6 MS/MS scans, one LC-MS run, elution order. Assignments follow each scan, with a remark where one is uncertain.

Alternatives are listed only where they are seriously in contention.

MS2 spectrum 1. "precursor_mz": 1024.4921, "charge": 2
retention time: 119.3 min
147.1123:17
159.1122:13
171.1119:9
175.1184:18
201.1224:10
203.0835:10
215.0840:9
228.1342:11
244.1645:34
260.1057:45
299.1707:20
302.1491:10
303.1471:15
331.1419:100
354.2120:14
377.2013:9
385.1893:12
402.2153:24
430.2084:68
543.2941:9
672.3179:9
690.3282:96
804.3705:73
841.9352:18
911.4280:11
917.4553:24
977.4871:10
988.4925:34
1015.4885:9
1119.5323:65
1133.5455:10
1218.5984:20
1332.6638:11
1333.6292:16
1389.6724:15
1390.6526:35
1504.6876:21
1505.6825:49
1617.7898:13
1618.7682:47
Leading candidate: GAMAVIDGN[Deamidated]VMAINPSEETK
Chance of being right: 90%
Competing matches: GAMAVIDGNVMAINPSEETK with an M+1 precursor, 10%
The extra dalton could be deamidation or an isotope peak.
Peak assignments for the leading candidate: 331.14 -> b4; 690.33 -> y6; 804.37 -> y7; 430.21 -> b5; 1119.53 -> y10; 1505.68 -> y14; 1618.77 -> y15; 260.11 -> b3; 1390.65 -> y13; 988.49 -> y9; 917.46 -> y8; 402.22 -> a5; 1218.60 -> y11; 299.17 -> int. AIN; 147.11 -> y1; 1333.63 -> y12; 303.15 -> a4; 911.43 -> b10-H2O; 228.13 -> int. IN; 203.08 -> int. AM; 672.32 -> y6-H2O; 543.29 -> b6; 1015.49 -> p-H2O++; 377.20 -> y3; 171.11 -> int. AV

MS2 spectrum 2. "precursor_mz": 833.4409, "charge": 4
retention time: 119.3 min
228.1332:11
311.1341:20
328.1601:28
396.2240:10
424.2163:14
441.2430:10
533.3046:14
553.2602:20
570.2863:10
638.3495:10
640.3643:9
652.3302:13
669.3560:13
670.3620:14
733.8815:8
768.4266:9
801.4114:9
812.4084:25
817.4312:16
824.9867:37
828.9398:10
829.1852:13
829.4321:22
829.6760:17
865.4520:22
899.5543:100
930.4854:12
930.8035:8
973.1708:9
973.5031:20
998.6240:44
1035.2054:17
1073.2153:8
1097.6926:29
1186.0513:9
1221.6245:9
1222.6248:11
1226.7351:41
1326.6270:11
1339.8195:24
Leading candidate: LNSVQSSERPLFLVHPIEGSTTVFHSLASR with a sodium ion in place of a proton (+21.982 Da) (unlocalised)
Chance of being right: 40%
Competing matches: -
Peak assignments: 812.41 -> y15++; 829.43 -> p-NH3++++ 13C; 973.50 -> y26+++ 13C; 1035.21 -> y28+++; 829.68 -> p-NH3++++ 13C2; 817.43 -> y7; 533.30 -> y5; 670.36 -> y6; 829.19 -> p-NH3++++; 228.13 -> b2; 396.22 -> b4-H2O; 828.94 -> p-H2O++++; 973.17 -> y26+++; 1073.22 -> y29+++

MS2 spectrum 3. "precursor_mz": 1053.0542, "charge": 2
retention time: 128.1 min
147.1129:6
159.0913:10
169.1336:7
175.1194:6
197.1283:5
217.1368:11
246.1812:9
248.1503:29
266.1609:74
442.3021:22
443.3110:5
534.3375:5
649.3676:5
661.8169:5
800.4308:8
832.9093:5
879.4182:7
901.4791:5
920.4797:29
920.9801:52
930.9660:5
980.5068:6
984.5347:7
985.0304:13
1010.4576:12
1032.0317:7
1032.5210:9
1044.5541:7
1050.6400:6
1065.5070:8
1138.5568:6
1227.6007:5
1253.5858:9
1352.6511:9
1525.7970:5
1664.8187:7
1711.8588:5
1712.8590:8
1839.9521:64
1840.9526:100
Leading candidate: HKPAFTEEDVLNIFPVVK, carrying a sodium ion in place of a proton (+21.982 Da) at an undetermined site
Chance of being right: 40%
Competing matches: -
Peak assignments: 1840.95 -> y16 13C; 266.16 -> b2; 1839.95 -> y16; 920.98 -> y16++ 13C; 920.48 -> y16++; 248.15 -> b2-H2O; 442.30 -> y4; 985.03 -> y17++ 13C; 246.18 -> y2; 169.13 -> int. PV-CO; 984.53 -> y17++; 147.11 -> y1; 197.13 -> int. PV

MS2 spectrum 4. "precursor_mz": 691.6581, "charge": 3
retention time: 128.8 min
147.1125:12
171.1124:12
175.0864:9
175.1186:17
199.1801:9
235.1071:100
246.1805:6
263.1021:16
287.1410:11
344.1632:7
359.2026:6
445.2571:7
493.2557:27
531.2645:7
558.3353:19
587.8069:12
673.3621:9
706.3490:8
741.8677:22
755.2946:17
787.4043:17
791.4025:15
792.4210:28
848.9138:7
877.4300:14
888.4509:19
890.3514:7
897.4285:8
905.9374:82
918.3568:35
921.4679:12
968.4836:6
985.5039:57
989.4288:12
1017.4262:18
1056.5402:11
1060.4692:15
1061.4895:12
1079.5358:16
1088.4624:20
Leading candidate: no peptide assigned

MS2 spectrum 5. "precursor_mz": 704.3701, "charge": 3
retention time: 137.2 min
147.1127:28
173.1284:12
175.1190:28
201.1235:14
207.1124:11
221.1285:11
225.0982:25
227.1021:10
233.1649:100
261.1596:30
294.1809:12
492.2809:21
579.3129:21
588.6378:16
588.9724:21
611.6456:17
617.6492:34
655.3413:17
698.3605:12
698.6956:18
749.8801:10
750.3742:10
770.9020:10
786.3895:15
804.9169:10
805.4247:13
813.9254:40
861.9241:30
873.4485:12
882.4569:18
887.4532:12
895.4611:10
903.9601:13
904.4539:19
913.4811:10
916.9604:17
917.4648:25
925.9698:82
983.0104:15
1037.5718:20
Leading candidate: FLSHSLVELLNQISPTFK and a potassium ion in place of a proton (+37.956 Da), position not fixed by the fragments
Chance of being right: 40%
Competing matches: -
Peak assignments: 233.16 -> a2; 925.97 -> y16++; 813.93 -> y14++; 617.65 -> y16+++; 261.16 -> b2; 147.11 -> y1; 917.46 -> y8-NH3; 225.10 -> int. SH; 579.31 -> y5; 492.28 -> y4; 588.97 -> y15+++ 13C; 698.70 -> p-NH3+++; 882.46 -> y15++; 916.96 -> y16-H2O++; 655.34 -> y17+++; 588.64 -> y15+++; 201.12 -> int. LS; 805.42 -> y14-H2O++ 13C; 698.36 -> p-H2O+++; 173.13 -> int. LS-CO; 294.18 -> y2; 873.45 -> y15-H2O++; 804.92 -> y14-H2O++

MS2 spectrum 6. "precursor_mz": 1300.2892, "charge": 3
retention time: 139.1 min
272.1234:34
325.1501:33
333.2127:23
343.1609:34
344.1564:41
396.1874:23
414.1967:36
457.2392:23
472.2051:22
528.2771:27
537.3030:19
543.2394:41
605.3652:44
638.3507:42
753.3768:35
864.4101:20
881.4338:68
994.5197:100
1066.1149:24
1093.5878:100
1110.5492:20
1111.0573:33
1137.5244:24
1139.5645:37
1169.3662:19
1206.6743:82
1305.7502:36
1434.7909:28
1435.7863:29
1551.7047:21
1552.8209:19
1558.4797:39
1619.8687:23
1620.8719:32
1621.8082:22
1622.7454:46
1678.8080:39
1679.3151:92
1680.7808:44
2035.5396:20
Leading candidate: EAAAAEPPREN[Deamidated]GLDEAGPGDETTGQEVIVIQDTGFSVK
Chance of being right: 95%
Competing matches: -
Peak assignments: 994.52 -> y9; 1093.59 -> y10; 1679.32 -> y32++ 13C; 1206.67 -> y11; 881.43 -> y8; 1622.75 -> b16; 638.35 -> y6; 543.24 -> b6; 1678.81 -> y32++; 414.20 -> b5; 1305.75 -> y12; 753.38 -> y7; 272.12 -> b3; 343.16 -> b4; 1111.06 -> y21++ 13C; 325.15 -> b4-H2O; 1620.87 -> y15 13C; 1435.79 -> y13 13C; 1434.79 -> y13; 1137.52 -> b11; 1619.87 -> y15; 333.21 -> y3; 396.19 -> b5-H2O; 1551.70 -> b15; 1110.55 -> y21++; 864.41 -> y8-NH3; 537.30 -> y5

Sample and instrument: Organisms in this study: Homo sapiens and Mus musculus. Protease: trypsin. Data acquired on Q Exactive.